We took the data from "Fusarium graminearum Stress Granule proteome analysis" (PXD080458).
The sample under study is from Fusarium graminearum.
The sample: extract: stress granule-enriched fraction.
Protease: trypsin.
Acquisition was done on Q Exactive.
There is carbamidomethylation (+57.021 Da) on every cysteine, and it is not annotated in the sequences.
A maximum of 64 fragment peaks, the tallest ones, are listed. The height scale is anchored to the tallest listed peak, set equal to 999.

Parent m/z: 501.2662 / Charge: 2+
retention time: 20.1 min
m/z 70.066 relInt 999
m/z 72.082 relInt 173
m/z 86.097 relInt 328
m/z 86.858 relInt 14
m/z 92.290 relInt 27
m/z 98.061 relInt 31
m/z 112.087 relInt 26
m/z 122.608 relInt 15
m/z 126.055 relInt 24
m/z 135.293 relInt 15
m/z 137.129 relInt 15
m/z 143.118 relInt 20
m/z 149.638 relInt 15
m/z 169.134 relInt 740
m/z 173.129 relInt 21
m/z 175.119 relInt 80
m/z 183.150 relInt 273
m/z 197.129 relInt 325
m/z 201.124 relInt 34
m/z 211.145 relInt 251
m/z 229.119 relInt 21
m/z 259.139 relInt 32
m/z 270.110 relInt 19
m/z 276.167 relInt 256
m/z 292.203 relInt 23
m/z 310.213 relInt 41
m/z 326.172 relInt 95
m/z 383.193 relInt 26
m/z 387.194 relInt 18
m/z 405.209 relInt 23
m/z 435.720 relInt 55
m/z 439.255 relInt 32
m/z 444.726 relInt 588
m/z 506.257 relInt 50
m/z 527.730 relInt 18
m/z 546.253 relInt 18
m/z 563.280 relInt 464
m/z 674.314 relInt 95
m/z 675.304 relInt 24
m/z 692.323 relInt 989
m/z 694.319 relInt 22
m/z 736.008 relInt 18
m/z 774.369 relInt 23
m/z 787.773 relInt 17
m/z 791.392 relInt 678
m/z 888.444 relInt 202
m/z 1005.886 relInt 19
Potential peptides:
  LPVEGTETR, 99%
Modifications: none
Molecular formula: C42H72N12O16
Monoisotopic mass: 1000.5189 Da
Error: -1.1 ppm
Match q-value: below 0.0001
Source protein: COP9 signalosome complex subunit 5 (RRI1, Q4IJM4)
Species: Gibberella zeae
Precursor neutral mass: 1000.518 Da
Order not shown by the fragments: none
Peak labels: 175.119: y1; 276.167: y2; 405.209: y3; 506.257: y4; 563.280: y5; 692.323: y6; 791.392: y7; 888.444: y8; 444.726: y8 2+; 211.145: b2; 310.213: b3; 439.255: b4; 259.139: y2-NH3; 546.253: y5-NH3; 674.314: y6-H2O; 774.369: y7-NH3; 435.720: y8-H2O 2+; 292.203: b3-H2O; 183.150: a2; 169.134: int(PV-CO); 197.129: int(PV); 201.124: int(VE-CO); 229.119: int(VE); 326.172: int(PVE); 383.193: int(PVEG); 70.066: immonium P; 72.082: immonium V; 86.097: immonium L/I; 112.087: immonium R-NH3